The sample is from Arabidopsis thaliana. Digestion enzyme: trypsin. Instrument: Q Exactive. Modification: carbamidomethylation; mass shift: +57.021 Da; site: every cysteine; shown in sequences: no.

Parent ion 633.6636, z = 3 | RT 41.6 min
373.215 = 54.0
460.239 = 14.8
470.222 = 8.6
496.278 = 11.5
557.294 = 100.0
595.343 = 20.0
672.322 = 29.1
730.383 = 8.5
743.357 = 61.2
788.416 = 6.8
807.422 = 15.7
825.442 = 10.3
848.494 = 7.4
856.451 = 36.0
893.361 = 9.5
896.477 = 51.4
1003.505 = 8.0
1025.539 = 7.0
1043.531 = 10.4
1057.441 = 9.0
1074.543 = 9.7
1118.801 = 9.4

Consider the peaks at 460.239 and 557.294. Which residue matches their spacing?
The gap comes to 97.055. The residue that fits is proline (P), residue mass 97.053.

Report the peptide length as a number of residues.
Peptide length = 18 residues.

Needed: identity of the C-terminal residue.
Lysine, symbol K.

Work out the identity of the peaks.
y3 373.215, y4 460.239, b5 496.278, y5 557.294, b6 595.343, y6 672.322, y7 743.357, b8-H2O 807.422, b8 825.442, y8 856.451, b9 896.477, y9 1003.505, b10-H2O 1025.539, b10 1043.531, y10 1074.543

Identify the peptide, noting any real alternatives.
DPILGVTEAFLADPSPEK (high)

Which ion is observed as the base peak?
m/z 557.294 is labelled y5, which refers to the last 5 residues (PSPEK), charge 1+.

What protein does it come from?
Aspartate aminotransferase, mitochondrial (ASP1, P46643), residues 42 to 59; number of other genes with the same peptide: 2.